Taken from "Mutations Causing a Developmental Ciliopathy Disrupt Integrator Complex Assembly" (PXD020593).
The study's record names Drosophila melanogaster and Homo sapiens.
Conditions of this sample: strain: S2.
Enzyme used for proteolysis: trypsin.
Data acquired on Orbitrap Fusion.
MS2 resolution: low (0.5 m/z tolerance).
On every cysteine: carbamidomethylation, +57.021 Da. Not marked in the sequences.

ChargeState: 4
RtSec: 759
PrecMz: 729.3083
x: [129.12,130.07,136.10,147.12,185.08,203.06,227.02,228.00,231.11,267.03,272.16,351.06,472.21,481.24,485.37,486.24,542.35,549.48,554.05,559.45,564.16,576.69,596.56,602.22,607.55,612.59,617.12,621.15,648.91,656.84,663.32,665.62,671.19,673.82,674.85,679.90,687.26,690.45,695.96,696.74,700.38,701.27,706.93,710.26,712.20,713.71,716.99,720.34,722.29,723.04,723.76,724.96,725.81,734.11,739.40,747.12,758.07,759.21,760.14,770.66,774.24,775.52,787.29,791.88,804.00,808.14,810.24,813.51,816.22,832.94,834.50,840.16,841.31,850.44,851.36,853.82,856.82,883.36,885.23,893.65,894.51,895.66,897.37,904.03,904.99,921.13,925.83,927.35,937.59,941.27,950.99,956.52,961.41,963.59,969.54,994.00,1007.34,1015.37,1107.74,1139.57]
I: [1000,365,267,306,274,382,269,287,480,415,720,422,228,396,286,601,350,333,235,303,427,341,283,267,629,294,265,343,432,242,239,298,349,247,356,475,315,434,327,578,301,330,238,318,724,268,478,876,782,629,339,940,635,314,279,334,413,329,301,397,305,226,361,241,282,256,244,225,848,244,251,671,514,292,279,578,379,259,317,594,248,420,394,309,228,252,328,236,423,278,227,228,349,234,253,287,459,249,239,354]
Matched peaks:
y2+ +PR 272.16
y4+ +YE 564.16
y5+ +H 701.27
y7+ +PY 961.41
y13++ 850.44
y14+++ +S 596.56
y16++ +NL 1007.34
b2+ +HE 267.03
b4+ +MS 485.37
b6+ +SQ 700.38
b9+ +NSN 1015.37
b12++ +LSN 665.62
b13++ +N 722.29
b8-H2O+ or y22+++ 883.36
precursor-H2O++++ 724.96
Imm-Y 136.10
Call: HEMSSQNSNLSNNHDEEPYHYEPR
Estimated confidence: 99%
Formula: C120H172N38O46S
Monoisotopic mass: 2913.2009 Da
Mass error: +1.1 ppm
Matched intensity: 18%
Backbone bonds with an ion: 13 of 23
Observed mass: 2913.204 Da
Stretches of unproven order: H1-E2, M3-S4, S5-Q6, N7-S8, H14-E17, P18-Y19, Y21-E22, P23-R24